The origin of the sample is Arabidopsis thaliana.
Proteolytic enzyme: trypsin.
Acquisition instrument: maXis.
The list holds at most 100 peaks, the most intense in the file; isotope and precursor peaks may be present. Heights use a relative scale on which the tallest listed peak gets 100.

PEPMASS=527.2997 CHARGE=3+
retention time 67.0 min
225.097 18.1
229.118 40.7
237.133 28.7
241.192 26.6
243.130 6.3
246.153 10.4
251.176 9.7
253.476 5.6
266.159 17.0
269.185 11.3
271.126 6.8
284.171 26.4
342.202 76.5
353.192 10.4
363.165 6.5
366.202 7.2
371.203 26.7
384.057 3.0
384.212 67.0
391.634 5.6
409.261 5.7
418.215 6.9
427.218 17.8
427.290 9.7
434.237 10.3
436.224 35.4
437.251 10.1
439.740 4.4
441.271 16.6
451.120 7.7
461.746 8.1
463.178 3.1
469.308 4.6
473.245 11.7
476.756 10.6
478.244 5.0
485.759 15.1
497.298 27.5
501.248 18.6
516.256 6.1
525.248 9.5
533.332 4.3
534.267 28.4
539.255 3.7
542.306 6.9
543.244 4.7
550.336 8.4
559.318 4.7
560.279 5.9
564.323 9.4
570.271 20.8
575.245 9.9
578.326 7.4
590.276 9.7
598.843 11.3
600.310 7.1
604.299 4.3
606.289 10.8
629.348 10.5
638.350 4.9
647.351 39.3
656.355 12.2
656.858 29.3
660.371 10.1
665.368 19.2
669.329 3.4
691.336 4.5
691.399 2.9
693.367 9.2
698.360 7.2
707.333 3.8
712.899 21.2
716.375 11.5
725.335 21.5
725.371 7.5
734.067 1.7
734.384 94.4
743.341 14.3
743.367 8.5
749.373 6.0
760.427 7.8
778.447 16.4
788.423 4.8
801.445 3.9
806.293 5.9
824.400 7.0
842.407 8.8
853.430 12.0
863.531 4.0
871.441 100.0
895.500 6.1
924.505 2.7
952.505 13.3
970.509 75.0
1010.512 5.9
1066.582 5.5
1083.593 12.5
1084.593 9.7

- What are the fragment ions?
  284.171 [y2 +HK] | 371.203 [y3 +S] | 534.267 [y4 +Y] | 647.351 [y5 +L] | 734.384 [y6 +S] | 871.441 [y7 +H] | 436.224 [y7²⁺] | 970.509 [y8 +V] | 485.759 [y8²⁺] | 1083.593 [y9 +I] | 542.306 [y9²⁺] | 598.843 [y10²⁺ +L] | 656.355 [y11²⁺ +D] | 712.899 [y12²⁺ +L] | 269.185 [b2 +[+42.0106]-LL] | 384.212 [b3 +D] | 497.298 [b4 +L] | 266.159 [y2-H2O] | 353.192 [y3-H2O] | 516.256 [y4-H2O] | 716.375 [y6-H2O] | 853.430 [y7-H2O] | 427.218 [y7-H2O²⁺] | 952.505 [y8-H2O] | 476.756 [y8-H2O²⁺] | 251.176 [b2-H2O] | 366.202 [b3-H2O] | 241.192 [a2] | 225.097 [internal-HS] | 229.118 [internal-LD] | 237.133 [internal-VH] | 342.202 [internal-LDL] | 437.251 [internal-IVHS] | 441.271 [internal-DLIV] | 501.248 [internal-HSLY] | 1084.593 [y9 13C]

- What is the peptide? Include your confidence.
  1. [+42.0106]-LLDLIVHSLYSHK	85%